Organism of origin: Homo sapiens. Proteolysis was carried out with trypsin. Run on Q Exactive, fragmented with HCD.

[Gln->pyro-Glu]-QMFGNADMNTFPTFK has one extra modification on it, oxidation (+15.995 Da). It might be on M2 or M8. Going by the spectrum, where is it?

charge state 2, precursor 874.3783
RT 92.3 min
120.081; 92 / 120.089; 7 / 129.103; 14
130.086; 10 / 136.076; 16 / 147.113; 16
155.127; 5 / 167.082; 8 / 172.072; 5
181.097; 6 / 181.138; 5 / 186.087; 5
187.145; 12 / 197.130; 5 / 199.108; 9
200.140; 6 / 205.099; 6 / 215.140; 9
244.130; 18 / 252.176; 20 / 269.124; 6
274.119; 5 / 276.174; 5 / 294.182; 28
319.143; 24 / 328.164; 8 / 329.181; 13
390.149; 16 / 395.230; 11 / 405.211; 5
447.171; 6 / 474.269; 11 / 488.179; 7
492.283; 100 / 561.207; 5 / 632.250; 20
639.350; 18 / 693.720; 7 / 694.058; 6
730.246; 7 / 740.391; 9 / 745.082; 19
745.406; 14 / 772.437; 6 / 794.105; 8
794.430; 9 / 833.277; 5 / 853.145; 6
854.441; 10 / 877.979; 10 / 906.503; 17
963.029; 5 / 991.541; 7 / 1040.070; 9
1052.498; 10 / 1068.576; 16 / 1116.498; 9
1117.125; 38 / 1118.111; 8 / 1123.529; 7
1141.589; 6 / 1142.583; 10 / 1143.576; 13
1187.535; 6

The modification is located at M8, i.e. [Gln->pyro-Glu]-QMFGNADM[Oxidation]NTFPTFK. M8, not M2, is consistent with b3 at 390.149, b6 at 632.250 and y9 at 1116.498.

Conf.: 99%
Fragment assignments: 120.081 = imm. F, 129.103 = y1-H2O, 130.086 = y1-NH3, 147.113 = y1, 172.072 = GN internal, 181.097 = PT-H2O internal, 186.087 = NA internal, 199.108 = PT internal, 205.099 = FG internal, 294.182 = y2, 319.143 = FGN internal, 390.149 = b3, 395.230 = y3, 447.171 = b4, 474.269 = y4-H2O, 492.283 = y4, 561.207 = b5, 632.250 = b6, 639.350 = y5, 730.246 = b7-NH3, 740.391 = y6, 854.441 = y7, 1052.498 = y9-CH4SO, 1116.498 = y9, 1187.535 = y10